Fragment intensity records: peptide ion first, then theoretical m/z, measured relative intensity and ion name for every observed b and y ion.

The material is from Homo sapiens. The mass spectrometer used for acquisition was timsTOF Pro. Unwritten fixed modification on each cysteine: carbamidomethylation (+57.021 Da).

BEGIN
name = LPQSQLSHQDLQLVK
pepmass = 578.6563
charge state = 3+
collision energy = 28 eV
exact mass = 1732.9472
No. | Peak m/z | RelativeIntensity | Ion
1 | 339.203 | 34 | b3
2 | 359.265 | 37 | y3
3 | 426.235 | 47 | b4
4 | 487.324 | 20 | y4
5 | 490.780 | 66 | y8^2+
6 | 554.293 | 38 | b5
7 | 567.781 | 29 | b10^2+
8 | 590.838 | 60 | y10^2+
9 | 600.408 | 37 | y5
10 | 654.867 | 41 | y11^2+
11 | 688.352 | 45 | b12^2+
12 | 698.383 | 35 | y12^2+
13 | 715.435 | 46 | y6
14 | 744.894 | 42 | b13^2+
15 | 754.409 | 25 | b7
16 | 762.412 | 43 | y13^2+
17 | 810.939 | 47 | y14^2+
18 | 843.493 | 100 | y7
19 | 980.552 | 49 | y8
20 | 1067.584 | 25 | y9
21 | 1247.638 | 49 | b11
END

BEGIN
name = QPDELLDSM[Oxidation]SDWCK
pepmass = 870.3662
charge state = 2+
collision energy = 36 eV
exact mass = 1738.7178
No. | Peak m/z | RelativeIntensity | Ion
1 | 307.143 | 47 | y2
2 | 493.223 | 48 | y3
3 | 608.250 | 79 | y4
4 | 695.282 | 71 | y5
5 | 696.356 | 20 | b6
6 | 811.383 | 23 | b7
7 | 842.317 | 79 | y6
8 | 929.349 | 36 | y7
9 | 1044.376 | 100 | y8
10 | 1132.483 | 41 | b10
11 | 1157.460 | 73 | y9
12 | 1270.544 | 21 | y10
END

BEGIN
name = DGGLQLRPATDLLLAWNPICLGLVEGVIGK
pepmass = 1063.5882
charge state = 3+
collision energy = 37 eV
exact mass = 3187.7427
No. | Peak m/z | RelativeIntensity | Ion
1 | 471.220 | 71 | b5
2 | 473.308 | 51 | y5
3 | 562.788 | 100 | b11^2+
4 | 602.351 | 20 | y6
5 | 619.330 | 40 | b12^2+
6 | 677.892 | 47 | y13^2+
7 | 701.419 | 37 | y7
8 | 734.913 | 45 | y14^2+
9 | 767.933 | 51 | b15^2+
10 | 814.503 | 32 | y8
11 | 827.953 | 63 | y15^2+
12 | 860.973 | 66 | b16^2+
13 | 871.525 | 17 | y9
14 | 1124.569 | 43 | b11
15 | 1294.207 | 48 | b24^2+
16 | 1358.728 | 52 | b25^2+
END

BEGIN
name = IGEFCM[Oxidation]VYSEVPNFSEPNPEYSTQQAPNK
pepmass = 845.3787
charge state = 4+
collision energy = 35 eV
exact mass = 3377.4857
No. | Peak m/z | RelativeIntensity | Ion
1 | 845.389 | 62 | y15^2+
2 | 873.442 | 31 | y8
3 | 1016.422 | 100 | b8
4 | 1024.471 | 9 | y18^2+
5 | 1103.454 | 59 | b9
6 | 1232.496 | 64 | b10
END

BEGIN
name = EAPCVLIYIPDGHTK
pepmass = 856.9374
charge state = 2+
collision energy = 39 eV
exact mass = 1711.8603
No. | Peak m/z | RelativeIntensity | Ion
1 | 442.241 | 44 | y4
2 | 557.239 | 75 | b5
3 | 654.321 | 100 | y6
4 | 670.323 | 53 | b6
5 | 767.405 | 32 | y7
6 | 783.407 | 22 | b7
7 | 930.468 | 50 | y8
8 | 946.470 | 25 | b8
9 | 1043.552 | 37 | y9
10 | 1059.554 | 13 | b9
11 | 1156.607 | 31 | b10
12 | 1156.636 | 31 | y10
13 | 1255.704 | 32 | y11
END

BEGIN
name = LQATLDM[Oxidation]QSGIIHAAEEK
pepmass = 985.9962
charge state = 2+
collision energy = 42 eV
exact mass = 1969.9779
No. | Peak m/z | RelativeIntensity | Ion
1 | 242.150 | 70 | b2
2 | 313.187 | 51 | b3
3 | 405.198 | 100 | y3
4 | 476.235 | 54 | y4
5 | 527.319 | 55 | b5
6 | 547.272 | 8 | y5
7 | 684.331 | 40 | y6
8 | 797.415 | 71 | y7
9 | 917.440 | 80 | b8
10 | 967.521 | 49 | y9
END

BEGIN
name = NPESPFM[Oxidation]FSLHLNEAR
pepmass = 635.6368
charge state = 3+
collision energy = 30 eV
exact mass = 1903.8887
No. | Peak m/z | RelativeIntensity | Ion
1 | 246.156 | 100 | y2
2 | 341.146 | 39 | b3
3 | 370.196 | 72 | y6^2+
4 | 428.178 | 65 | b4
5 | 470.254 | 89 | y8^2+
6 | 489.242 | 53 | y4
7 | 543.788 | 28 | y9^2+
8 | 602.326 | 41 | y5
9 | 617.306 | 75 | y10^2+
10 | 690.840 | 85 | y11^2+
11 | 739.366 | 55 | y12^2+
12 | 739.385 | 69 | y6
13 | 782.882 | 72 | y13^2+
14 | 830.377 | 55 | b14^2+
15 | 847.404 | 65 | y14^2+
16 | 852.469 | 17 | y7
17 | 895.930 | 65 | y15^2+
18 | 939.501 | 82 | y8
19 | 1086.569 | 29 | y9
END

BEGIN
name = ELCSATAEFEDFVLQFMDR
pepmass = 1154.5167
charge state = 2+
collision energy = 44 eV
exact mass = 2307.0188
No. | Peak m/z | RelativeIntensity | Ion
1 | 403.165 | 100 | b3
2 | 568.255 | 87 | y4
3 | 696.313 | 55 | y5
4 | 733.319 | 86 | b7
5 | 809.397 | 56 | y6
6 | 908.466 | 91 | y7
7 | 1446.672 | 90 | y11
END

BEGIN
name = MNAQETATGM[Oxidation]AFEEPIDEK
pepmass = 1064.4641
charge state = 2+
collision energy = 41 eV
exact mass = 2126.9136
No. | Peak m/z | RelativeIntensity | Ion
1 | 574.229 | 100 | b5
2 | 601.319 | 89 | y5
3 | 675.277 | 50 | b6
4 | 730.362 | 96 | y6
5 | 847.361 | 71 | b8
6 | 1077.510 | 86 | y9
END

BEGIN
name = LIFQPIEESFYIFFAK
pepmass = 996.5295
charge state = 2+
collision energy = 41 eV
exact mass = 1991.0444
No. | Peak m/z | RelativeIntensity | Ion
1 | 365.218 | 100 | y3
2 | 374.244 | 83 | b3
3 | 502.302 | 48 | b4
4 | 599.355 | 46 | b5
5 | 712.439 | 33 | b6
6 | 1151.577 | 20 | y9
7 | 1204.625 | 42 | b10
8 | 1367.688 | 26 | b11
END

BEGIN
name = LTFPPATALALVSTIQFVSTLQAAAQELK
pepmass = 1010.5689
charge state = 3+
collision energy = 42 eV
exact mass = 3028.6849
No. | Peak m/z | RelativeIntensity | Ion
1 | 517.298 | 35 | y4
2 | 799.435 | 53 | b8
3 | 858.468 | 100 | y8
4 | 971.552 | 41 | y9
5 | 1072.600 | 54 | y10
END

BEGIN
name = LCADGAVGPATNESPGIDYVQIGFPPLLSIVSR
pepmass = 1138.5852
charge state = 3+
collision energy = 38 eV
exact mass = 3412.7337
No. | Peak m/z | RelativeIntensity | Ion
1 | 474.303 | 59 | y4
2 | 588.245 | 99 | b6
3 | 687.313 | 100 | b7
4 | 713.924 | 99 | y13^2+
5 | 981.609 | 34 | y9
6 | 1128.678 | 70 | y10
7 | 1185.699 | 36 | y11
8 | 1256.558 | 45 | b13
END

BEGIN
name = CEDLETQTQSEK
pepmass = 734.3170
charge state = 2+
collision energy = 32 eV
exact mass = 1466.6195
No. | Peak m/z | RelativeIntensity | Ion
1 | 276.155 | 44 | y2
2 | 290.081 | 61 | b2
3 | 363.187 | 65 | y3
4 | 405.107 | 100 | b3
5 | 491.246 | 34 | y4
6 | 518.192 | 49 | b4
7 | 592.294 | 34 | y5
8 | 647.234 | 25 | b5
9 | 720.352 | 18 | y6
10 | 748.282 | 19 | b6
11 | 821.400 | 26 | y7
12 | 950.443 | 23 | y8
13 | 977.388 | 36 | b8
14 | 1063.527 | 35 | y9
15 | 1178.554 | 74 | y10
16 | 1307.596 | 8 | y11
END